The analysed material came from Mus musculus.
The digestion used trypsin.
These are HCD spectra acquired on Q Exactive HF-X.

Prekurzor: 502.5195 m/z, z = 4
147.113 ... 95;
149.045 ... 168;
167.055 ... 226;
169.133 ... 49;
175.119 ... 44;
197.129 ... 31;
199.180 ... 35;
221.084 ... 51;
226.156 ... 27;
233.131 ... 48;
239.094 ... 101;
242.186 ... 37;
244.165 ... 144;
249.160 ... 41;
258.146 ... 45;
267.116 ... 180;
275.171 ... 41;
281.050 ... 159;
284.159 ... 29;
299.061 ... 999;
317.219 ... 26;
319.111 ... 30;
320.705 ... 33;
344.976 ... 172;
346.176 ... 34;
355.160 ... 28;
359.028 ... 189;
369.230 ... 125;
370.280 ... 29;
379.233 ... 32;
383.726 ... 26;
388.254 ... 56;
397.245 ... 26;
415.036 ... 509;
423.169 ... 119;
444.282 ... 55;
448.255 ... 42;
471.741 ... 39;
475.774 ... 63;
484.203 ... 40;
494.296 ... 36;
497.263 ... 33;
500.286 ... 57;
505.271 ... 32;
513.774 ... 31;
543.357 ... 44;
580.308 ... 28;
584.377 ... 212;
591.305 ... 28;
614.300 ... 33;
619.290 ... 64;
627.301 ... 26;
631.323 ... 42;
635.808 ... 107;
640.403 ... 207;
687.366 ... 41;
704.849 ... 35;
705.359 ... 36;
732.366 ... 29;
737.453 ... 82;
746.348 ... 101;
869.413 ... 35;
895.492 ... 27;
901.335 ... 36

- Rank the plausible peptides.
  1) KLKPQENGMEDPPVSLPK | 99%

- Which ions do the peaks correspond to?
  {"147.113": "y(1)", "226.156": "y(2)-H2O", "242.186": "b(2)", "244.165": "y(2)", "320.705": "y(6)^2+", "369.230": "y(7)^2+", "370.280": "b(3)", "444.282": "y(4)", "448.255": "b(8)^2+", "513.774": "b(9)^2+", "627.301": "b(11)-NH3^2+", "635.808": "b(11)^2+", "640.403": "y(6)", "737.453": "y(7)", "895.492": "b(8)"}

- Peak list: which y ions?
  y1, y2, y4, y6 and y7.

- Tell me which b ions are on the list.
  b2, b3, b8, b9 and b11.